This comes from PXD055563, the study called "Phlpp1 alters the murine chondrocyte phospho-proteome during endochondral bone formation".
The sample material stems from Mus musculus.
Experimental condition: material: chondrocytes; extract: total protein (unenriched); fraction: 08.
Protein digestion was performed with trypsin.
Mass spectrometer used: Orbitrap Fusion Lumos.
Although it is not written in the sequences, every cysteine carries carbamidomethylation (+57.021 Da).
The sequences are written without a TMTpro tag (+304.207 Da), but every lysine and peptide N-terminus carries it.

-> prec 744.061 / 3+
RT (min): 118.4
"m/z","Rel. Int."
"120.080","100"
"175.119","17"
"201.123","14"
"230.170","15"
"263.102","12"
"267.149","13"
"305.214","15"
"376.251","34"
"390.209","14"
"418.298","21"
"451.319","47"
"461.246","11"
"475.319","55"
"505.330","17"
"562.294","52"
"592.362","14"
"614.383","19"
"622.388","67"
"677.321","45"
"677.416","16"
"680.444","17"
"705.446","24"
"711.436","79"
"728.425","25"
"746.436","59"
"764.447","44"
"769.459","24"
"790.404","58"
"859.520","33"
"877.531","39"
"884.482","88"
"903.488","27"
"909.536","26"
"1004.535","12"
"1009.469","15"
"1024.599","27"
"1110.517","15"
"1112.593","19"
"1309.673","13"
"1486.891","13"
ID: AVFFDLDNTLIDTAGASR
Probability correct: 0.99
Molecular formula: C93[13C]7H157N23[15N]2O32; Monoisotopic mass: 2229.1602 Da; Share of listed intensity explained: 53%; Protein: N-acylneuraminate-9-phosphatase (Nanp, Q9CPT3); Position in protein: 8-25; Observed mass: 2229.161 Da; Order taken from the database: L6-D7, G15-S17
Annotation:
* 120.080 = immonium F
* 175.119 = y1
* 263.102 = int. FD
* 305.214 = intact tag
* 376.251 = b1
* 390.209 = y4
* 461.246 = y5
* 475.319 = b2
* 562.294 = y6
* 622.388 = b3
* 677.321 = y7
* 769.459 = b4
* 790.404 = y8
* 884.482 = b5
* 903.488 = y9
* 1004.535 = y10
* 1112.593 = b7
* 1309.673 = b9-H2O
Another precursor seems to contribute: ISATSIFFESMPYK [z=3] - y1 451.319, b2 505.330, y2 614.383, b4 677.416, y3 711.436, b5 764.447, b6 877.531, b7 1024.599